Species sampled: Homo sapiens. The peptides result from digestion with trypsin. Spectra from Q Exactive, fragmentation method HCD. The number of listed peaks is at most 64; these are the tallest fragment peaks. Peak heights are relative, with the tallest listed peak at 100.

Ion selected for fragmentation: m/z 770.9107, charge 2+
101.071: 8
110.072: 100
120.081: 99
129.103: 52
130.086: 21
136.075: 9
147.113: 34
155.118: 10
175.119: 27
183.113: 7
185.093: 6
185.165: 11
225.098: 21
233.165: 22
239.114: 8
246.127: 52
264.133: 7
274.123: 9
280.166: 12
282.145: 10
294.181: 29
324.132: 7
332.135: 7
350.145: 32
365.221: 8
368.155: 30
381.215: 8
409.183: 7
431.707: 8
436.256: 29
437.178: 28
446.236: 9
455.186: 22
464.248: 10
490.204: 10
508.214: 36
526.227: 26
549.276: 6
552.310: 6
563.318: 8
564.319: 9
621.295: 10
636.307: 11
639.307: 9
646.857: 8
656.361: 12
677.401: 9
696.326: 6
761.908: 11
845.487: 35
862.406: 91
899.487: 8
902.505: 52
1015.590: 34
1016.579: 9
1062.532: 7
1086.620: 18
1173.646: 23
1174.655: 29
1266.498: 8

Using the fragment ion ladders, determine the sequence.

A neutral mass of 1539.807 Da follows from the precursor at m/z 770.9107 with charge 2+.

The y-ion series, read from the C-terminus, with a start of 19.018 (water plus a proton):
y1 147.113: +128.095 = K
y2 294.181: +147.068 = F
y3 365.221: +71.040 = A
y4 436.256: +71.035 = A
y5 564.319: +128.063 = Q
y6 677.401: +113.082 = L/I
y8 845.487: +168.086 = a gap that may be A + P (this step gives no order)
y9 902.505: +57.018 = G
y10 1015.590: +113.085 = L/I
y11 1086.620: +71.030 = A
y12 1173.646: +87.026 = S
Spacing between the final y ion and MH+: 367.17 = residues not identified by this step

b ladder as read from the N-terminus, with a proton (1.007) as the base:
b 368.155: +367.148 = residues not identified by this step
b 455.186: +87.031 = S
b 526.227: +71.041 = A
b 639.307: +113.080 = L/I
b 696.326: +57.019 = G

These steps get as far as (367.148 Da)SALG(168.086 Da)LQAAFK, leaving the gaps open. I and L are not distinguished.

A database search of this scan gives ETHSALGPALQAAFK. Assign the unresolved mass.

ETH weighs 367.149, for the gap of 367.148.
PA weighs 168.090, for the gap of 168.086.
Total: 1539.805 Da calculated, 1539.807 Da from the precursor.

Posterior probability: 99%
Peak annotations: 110.07 immonium H, 120.08 immonium F, 902.51 y9, 129.10 y1-H2O, 508.21 b5-H2O, 845.49 y8, 147.11 y1, 1015.59 y10, 350.15 b3-H2O, 368.16 b3, 436.26 y4, 1174.66 y12 isotope, 294.18 y2, 437.18 b4-H2O, 526.23 b5, 1173.65 y12, 455.19 b4, 225.10 HS internal, 130.09 y1-NH3, 1086.62 y11, 761.91 precursor-H2O 2+, 621.30 b6-H2O, 564.32 y5, 639.31 b6, 677.40 y6, 239.11 TH internal, 646.86 y13-H2O 2+, 365.22 y3, 101.07 immonium Q, 696.33 b7, 552.31 PALQAA internal